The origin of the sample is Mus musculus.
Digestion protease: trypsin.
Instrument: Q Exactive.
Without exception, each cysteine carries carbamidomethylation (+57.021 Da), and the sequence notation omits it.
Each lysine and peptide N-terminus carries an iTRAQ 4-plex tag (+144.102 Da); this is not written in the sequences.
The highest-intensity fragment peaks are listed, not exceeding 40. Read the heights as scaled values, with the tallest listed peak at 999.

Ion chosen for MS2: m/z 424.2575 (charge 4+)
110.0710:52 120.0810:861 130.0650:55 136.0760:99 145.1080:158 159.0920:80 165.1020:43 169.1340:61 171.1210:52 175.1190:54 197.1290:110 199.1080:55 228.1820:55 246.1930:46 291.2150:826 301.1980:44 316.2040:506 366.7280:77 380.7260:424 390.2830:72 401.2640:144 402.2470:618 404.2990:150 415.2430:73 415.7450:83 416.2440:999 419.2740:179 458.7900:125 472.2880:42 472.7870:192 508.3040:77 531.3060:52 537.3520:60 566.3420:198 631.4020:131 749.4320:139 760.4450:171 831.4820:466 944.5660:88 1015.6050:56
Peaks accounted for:
b5(2+): 416.2440
immonium F: 120.0810
y1: 291.2150
y2-NH3: 402.2470
b3(2+): 316.2040
b5: 831.4820
b4(2+): 380.7260
y3: 566.3420
b6(2+): 472.7870
y2: 419.2740
b4: 760.4450
whole tag: 145.1080
y2-H2O: 401.2640
b3: 631.4020
b6: 944.5660
b7(2+): 508.3040
b7: 1015.6050
Possible sequences:
1. KVDEAIALFQK (prob. 90%)
Formula: C70[13C]9H132N17[15N]3O20 | Theoretical neutral mass: 1693.0140 Da | Explained intensity: 78% | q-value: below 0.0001 | From protein: Valine--tRNA ligase (Vars1, Q9Z1Q9) | Residues: 1251-1261 | Residues whose order the peaks leave open: K1-D3